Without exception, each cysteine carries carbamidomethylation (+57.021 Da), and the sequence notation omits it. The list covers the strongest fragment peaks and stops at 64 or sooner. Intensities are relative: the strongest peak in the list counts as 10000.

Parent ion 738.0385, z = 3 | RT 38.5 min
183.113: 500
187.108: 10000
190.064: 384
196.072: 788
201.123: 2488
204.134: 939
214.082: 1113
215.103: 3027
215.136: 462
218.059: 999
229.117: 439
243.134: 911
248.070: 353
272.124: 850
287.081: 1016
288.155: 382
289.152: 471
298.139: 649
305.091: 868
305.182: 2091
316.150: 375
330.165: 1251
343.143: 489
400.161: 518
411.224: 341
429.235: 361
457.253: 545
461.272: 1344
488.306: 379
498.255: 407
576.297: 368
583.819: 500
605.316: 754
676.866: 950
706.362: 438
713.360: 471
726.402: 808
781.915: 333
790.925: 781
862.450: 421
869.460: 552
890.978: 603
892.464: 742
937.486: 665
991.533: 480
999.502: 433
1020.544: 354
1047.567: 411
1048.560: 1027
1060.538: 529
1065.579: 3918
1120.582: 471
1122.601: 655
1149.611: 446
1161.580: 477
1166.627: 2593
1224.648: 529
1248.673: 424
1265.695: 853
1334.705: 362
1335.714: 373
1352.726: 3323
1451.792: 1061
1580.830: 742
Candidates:
#1 DVGCSIEVSVTPVRHDGVTGK (99%)
PTMs: only the fixed ones
Chemical formula: C92H154N28O33S
Matched intensity: 82%
Backbone bonds with an ion: 15 of 20
Protein: Uncharacterized protein (LMXM_31_3010, E9B384)
Protein positions: 702-722
Explained peaks: 204.134 y2+ +GK | 305.182 y3+ +T | 461.272 y5+ +GV | 576.297 y6+ +D | 713.360 y7+ +H | 869.460 y8+ +R | 1065.579 y10+ +PV | 1166.627 y11+ +T | 583.819 y11++ | 1265.695 y12+ +V | 1352.726 y13+ +S | 676.866 y13++ | 1451.792 y14+ +V | 726.402 y14++ | 1580.830 y15+ +E | 790.925 y15++ | 890.978 y17++ +SI | 999.502 y19++ +GC | 215.103 b2+ +DV | 272.124 b3+ +G | 288.155 y3-NH3+ | 1047.567 y10-H2O+ | 1048.560 y10-NH3+ | 1149.611 y11-NH3+ | 1248.673 y12-NH3+ | 1334.705 y13-H2O+ | 1335.714 y13-NH3+ | 781.915 y15-H2O++ | 187.108 a2+ | 183.113 internal SI-H2O | 190.064 internal GC-CO | 201.123 internal SI | 218.059 internal GC | 229.117 internal EV | 243.134 internal IE | 248.070 internal CS | 287.081 internal GCS-H2O | 298.139 internal EVS-H2O | 305.091 internal GCS | 316.150 internal EVS | 330.165 internal SIE | 429.235 internal SIEV | 605.316 internal PVRHD

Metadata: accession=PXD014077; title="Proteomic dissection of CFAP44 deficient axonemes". The specimen is from Leishmania mexicana MHOM/GT/2001/U1103. Recorded for this sample: strain: MHOM/GT/2001/U1103 Cas9 T7; material: flagellar skeletons (axonemes) of promastigotes; genotype: parental (Cas9 T7); extract: detergent- and salt-insoluble flagellar skeleton fraction. The enzyme used for digestion was trypsin. Which instrument and fragmentation? Q Exactive and HCD.